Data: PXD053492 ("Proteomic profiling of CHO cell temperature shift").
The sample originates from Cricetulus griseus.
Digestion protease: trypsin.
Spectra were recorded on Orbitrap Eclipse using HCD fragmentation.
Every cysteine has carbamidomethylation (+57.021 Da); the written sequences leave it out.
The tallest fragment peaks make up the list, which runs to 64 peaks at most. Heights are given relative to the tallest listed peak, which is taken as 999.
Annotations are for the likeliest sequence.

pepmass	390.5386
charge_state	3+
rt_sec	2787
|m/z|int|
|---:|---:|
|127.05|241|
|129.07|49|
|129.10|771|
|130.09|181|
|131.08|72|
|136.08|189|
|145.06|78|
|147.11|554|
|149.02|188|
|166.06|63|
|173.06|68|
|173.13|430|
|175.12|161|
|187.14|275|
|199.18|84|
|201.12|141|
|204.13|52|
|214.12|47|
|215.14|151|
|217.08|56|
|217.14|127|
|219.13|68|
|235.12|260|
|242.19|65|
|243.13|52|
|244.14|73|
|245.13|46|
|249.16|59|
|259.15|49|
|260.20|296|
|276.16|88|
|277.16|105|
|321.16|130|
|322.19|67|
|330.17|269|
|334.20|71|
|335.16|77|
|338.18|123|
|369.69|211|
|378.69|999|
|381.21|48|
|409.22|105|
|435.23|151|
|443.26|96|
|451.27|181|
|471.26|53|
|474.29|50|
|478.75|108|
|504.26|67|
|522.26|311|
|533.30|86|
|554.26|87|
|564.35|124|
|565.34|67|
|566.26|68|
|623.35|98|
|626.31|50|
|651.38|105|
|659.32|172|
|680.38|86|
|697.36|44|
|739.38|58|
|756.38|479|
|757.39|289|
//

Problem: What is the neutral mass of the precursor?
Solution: First m/z − 1.00728, then × 3: 1168.594 Da.

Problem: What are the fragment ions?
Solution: 175.12 -> y(1)+, 338.18 -> y(2)+, 435.23 -> y(3)+, 522.26 -> y(4)+, 659.32 -> y(5)+, 330.17 -> y(5)++, 756.38 -> y(6)+, 378.69 -> y(6)++, 478.75 -> y(8)++, 214.12 -> b(3)+, 321.16 -> y(2)-NH3+, 504.26 -> y(4)-H2O+, 369.69 -> y(6)-H2O++, 136.08 -> immonium Y

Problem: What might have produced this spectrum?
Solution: GGVSIPHSPYR
Estimated confidence: near certain, 99%

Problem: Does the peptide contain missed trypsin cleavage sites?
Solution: No, none.